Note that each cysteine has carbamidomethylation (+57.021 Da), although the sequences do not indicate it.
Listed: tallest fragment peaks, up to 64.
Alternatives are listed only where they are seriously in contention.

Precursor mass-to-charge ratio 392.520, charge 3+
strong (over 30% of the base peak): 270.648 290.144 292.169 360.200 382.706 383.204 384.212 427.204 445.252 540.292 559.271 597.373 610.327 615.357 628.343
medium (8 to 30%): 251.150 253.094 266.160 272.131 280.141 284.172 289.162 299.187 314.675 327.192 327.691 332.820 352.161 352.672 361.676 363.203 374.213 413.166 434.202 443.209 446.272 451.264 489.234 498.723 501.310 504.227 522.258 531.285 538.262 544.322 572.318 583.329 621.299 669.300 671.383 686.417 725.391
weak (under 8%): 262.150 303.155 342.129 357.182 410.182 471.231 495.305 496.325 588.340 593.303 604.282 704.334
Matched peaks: 289.162 = y3+, 360.200 = y4+, 253.094 = b2+, 352.161 = b3+, 471.231 = y5-H2O+, 669.300 = b6-H2O+
Match: DHVSTFEAGGR
Match confidence: 0.90
Could also be: none in contention
Mods: none | Molecular formula: C49H74N16O18 | Monoisotopic mass: 1174.5367 Da | Share of listed intensity explained: 7% | Observed mass: 1174.538 Da | Residues whose order the peaks leave open: D1-H2, S4-E7, G9-R11

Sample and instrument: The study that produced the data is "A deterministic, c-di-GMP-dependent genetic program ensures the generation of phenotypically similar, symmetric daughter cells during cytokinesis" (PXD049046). The sample material stems from Myxococcus xanthus. Sample details: material: cells; treatment: biotin 100 µM and cephalexin 35 µg/ml; time: 4 h; medium: 1% CTT liquid medium; extract: streptavidin enrichment of biotinylated proteins, on-bead tryptic digest. Protein cleavage by trypsin. Instrument: Orbitrap Exploris 480, HCD.